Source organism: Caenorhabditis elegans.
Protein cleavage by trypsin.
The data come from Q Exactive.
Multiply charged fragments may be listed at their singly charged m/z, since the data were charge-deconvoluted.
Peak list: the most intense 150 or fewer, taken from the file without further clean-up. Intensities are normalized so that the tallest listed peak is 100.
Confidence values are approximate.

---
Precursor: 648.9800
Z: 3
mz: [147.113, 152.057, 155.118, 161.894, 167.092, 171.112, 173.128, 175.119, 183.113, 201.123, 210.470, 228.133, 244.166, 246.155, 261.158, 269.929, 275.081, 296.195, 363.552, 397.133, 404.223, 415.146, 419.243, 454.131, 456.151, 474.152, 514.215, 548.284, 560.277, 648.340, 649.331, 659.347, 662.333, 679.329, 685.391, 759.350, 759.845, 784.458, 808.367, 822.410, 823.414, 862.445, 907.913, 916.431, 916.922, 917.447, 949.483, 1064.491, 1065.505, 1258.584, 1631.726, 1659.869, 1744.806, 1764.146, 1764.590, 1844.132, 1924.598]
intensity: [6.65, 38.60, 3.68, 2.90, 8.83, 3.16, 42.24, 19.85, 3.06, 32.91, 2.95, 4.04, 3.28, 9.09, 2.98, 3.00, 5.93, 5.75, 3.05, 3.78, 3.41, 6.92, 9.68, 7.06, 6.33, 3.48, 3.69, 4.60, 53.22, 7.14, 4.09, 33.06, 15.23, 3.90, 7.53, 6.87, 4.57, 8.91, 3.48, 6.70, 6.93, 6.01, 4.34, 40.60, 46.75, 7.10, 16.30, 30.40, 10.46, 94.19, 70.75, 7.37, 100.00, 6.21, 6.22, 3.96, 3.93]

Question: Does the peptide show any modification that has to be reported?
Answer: Yep: carbamidomethylation on C5 and carbamidomethylation on H7.

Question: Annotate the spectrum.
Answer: 175.119 = y1 +R | 419.243 = y3 +LM | 548.284 = y4 +E | 662.333 = y5 +N | 862.445 = y7 +SI | 949.483 = y8 +S | 1064.491 = y9 +D | 1258.584 = y10 +H(+57.02) | 679.329 = y11++ +V | 759.350 = y12++ +C(+57.02) | 1631.726 = y13 +N | 1744.806 = y14 +L | 916.431 = y15++ +S | 201.123 = b2 +LS | 907.913 = y15-NH3++ | 183.113 = b2-H2O | 296.195 = b3-H2O | 173.128 = a2 | 228.133 = internal LN | 275.081 = internal NC(+57.02) | 759.845 = y12++ isotope

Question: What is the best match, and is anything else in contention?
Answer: LSLNC(+57.02)VH(+57.02)DSSINELMR
Confidence in the match: 90%
Runners-up: none close

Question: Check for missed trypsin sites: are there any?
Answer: Missed sites: 0.